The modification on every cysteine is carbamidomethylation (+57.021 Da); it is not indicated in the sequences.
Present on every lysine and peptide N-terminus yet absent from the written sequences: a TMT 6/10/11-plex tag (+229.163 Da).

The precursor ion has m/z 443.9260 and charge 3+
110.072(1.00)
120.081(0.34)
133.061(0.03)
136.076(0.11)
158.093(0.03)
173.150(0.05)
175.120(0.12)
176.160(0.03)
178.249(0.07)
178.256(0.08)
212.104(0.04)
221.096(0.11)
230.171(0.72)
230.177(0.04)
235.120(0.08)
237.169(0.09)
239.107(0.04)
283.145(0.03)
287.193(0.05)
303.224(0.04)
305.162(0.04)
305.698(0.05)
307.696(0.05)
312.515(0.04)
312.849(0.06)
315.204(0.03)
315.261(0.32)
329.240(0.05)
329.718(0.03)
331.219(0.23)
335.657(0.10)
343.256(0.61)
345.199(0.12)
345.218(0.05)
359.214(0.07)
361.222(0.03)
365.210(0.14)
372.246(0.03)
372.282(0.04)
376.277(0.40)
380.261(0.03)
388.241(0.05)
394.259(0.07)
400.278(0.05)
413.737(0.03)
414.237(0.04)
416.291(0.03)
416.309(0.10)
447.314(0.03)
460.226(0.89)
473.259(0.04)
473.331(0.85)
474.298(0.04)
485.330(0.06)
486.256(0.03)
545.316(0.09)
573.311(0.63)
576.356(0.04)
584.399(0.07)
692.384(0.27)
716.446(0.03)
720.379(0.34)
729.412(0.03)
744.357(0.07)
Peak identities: 376.277: y1 | 473.331: y2 | 237.169: y2++ | 305.698: y3++ | 345.199: b1 | 460.226: b2 | 573.311: b3 | 720.379: b4 | 545.316: a3 | 692.384: a4 | 235.120: internal-HP | 110.072: imm(H) | 120.081: imm(F) | 230.171: intact tag
Rank 1: DDLFHPK, high, 98%
Theoretical neutral mass: 1328.7494 Da
Error: +5.1 ppm
Bond coverage: 6 of 6
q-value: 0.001
Species: Desulfitobacterium hafniense
Neutral mass: 1328.756 Da
Order not fixed by the main ion series: none

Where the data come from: Material from Desulfitobacterium hafniense DCB-2 was analysed. Experimental condition: strain: DCB-2; material: cells; extract: OFF-Gel peptide fraction; fraction: 04. Enzymatic digestion was performed using trypsin. Acquired on Orbitrap Fusion Lumos with HCD.